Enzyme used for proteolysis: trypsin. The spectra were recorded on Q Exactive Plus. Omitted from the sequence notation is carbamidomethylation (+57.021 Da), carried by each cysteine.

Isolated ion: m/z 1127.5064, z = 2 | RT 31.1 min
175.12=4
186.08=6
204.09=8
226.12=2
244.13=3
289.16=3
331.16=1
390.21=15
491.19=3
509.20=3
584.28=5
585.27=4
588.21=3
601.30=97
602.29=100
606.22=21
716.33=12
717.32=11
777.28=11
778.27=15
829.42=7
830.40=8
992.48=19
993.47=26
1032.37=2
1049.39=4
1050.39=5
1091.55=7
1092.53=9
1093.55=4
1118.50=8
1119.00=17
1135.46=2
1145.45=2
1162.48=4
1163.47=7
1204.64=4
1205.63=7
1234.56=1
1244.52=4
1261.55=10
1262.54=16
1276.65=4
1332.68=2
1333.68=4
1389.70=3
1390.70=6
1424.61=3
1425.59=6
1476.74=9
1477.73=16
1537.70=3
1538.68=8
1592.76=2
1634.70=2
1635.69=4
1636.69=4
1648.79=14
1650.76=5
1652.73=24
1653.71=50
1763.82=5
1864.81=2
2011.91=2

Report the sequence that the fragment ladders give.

Neutral precursor mass: 2252.998 Da, from m/z 1127.5064 at charge 2+.

y ladder from the C-terminus, baseline water + proton = 19.018:
y1 175.12: +156.10 = R
y2 289.16: +114.04 = N
y3 390.21: +101.05 = T
y5 602.29: +212.08 = a mass that would fit D + P
y6 717.32: +115.03 = D
y7 830.40: +113.08 = L/I
y8 993.47: +163.07 = Y
y9 1092.53: +99.06 = V
y10 1205.63: +113.10 = L/I
y11 1276.65: +71.02 = A
y12 1333.68: +57.03 = G
y13 1390.70: +57.02 = G
y14 1477.73: +87.03 = S
y15 1592.76: +115.03 = D
y17 1763.82: +171.06 = a mass that would fit G + N
Intact peptide (MH+) less the final y ion: 490.19 = a stretch of undetermined residues

The b-ion series, read from the N-terminus, with a start of 1.007 (one proton):
b2 244.13: +243.12 = a mass that would fit D + K, or R + S
b3 331.16: +87.03 = S
b4 491.19: +160.03 = C(+57.02)
b(n) 777.28: +286.09 = a stretch of undetermined residues
b(n) 1049.39: +272.11 = a stretch of undetermined residues
b(n) 1162.48: +113.09 = L/I
b(n) 1261.55: +99.07 = V
b(n) 1424.61: +163.06 = Y
b(n) 1537.70: +113.09 = L/I
b(n) 1652.73: +115.03 = D
b(n) 1864.81: +212.08 = a mass that would fit D + P
Subtract the last b ion from the whole peptide (MH+, less water): 371.18 = a stretch of undetermined residues

Sequence with mass gaps: <gap 243.12>SC<gap 171.06>DSGGALVYLD<gap 212.08>TNR. Leu and Ile weigh the same, so both are written L.

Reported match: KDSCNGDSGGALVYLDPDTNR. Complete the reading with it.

243.12 Da is KD, whose residues add up to 243.122.
171.06 Da is NG, whose residues add up to 171.064.
212.08 Da is PD, whose residues add up to 212.080.
Whole peptide: calculated 2252.997 Da, measured 2252.998.

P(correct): 99%
Fragment assignments: 602.29 = y5; 993.47 = y8; 1652.73 = b16; 1119.00 = precursor-NH3++; 1477.73 = y14; 1262.54 = b13 iso1; 390.21 = y3; 777.28 = b7; 717.32 = y6; 1261.55 = b13; 1092.53 = y9; 1118.50 = precursor-H2O++; 830.40 = y7; 1205.63 = y10; 1390.70 = y13; 1763.82 = y17; 584.28 = y5-H2O; 1636.69 = b16-NH3 iso1; 1244.52 = b13-NH3; 175.12 = y1; 1276.65 = y11; 585.27 = y5-NH3; 1635.69 = b16-NH3; 1162.48 = b12; 1049.39 = b11; 1333.68 = y12; 1424.61 = b14; 1537.70 = b15; 491.19 = b4; 244.13 = b2; 588.21 = b5-NH3; 289.16 = y2; 226.12 = b2-H2O; 1032.37 = b11-NH3; 1592.76 = y15; 1145.45 = b12-NH3; 1864.81 = b18; 1634.70 = b16-H2O; 331.16 = b3